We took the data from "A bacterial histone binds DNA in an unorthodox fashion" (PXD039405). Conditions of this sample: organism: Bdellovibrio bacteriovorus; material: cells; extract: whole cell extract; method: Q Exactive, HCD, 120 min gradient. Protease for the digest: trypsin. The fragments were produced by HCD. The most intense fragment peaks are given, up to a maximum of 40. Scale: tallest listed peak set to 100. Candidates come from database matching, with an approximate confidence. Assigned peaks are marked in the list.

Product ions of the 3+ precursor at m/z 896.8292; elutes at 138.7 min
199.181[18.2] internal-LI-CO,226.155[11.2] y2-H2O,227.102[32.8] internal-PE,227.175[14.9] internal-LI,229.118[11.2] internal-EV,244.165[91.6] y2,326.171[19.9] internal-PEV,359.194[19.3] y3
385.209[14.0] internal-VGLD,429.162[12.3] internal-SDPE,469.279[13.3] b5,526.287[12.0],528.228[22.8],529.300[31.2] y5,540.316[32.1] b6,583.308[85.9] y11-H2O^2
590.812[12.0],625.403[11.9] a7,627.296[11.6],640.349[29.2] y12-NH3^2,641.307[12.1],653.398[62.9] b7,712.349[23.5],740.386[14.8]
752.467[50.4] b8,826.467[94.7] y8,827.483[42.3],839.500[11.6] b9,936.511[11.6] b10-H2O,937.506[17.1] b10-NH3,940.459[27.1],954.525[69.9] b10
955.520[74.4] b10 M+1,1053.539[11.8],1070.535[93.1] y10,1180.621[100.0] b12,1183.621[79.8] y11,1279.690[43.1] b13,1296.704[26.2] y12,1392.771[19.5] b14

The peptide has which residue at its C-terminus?
Lysine (K)

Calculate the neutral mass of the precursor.
2687.466 Da, found by subtracting 1.00728 from the m/z and multiplying the difference by 3.

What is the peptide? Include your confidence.
VGIAQAIVSDPEVLILDEPTVGLDPK (confident, 99%)

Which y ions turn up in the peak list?
y2, y3, y5, y8, y10, y11 and y12.

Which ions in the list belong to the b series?
b5, b6, b7, b8, b9, b10, b12, b13 and b14.

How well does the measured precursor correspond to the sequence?
That is an error of +0.9 ppm, since the calculated m/z is 896.8284.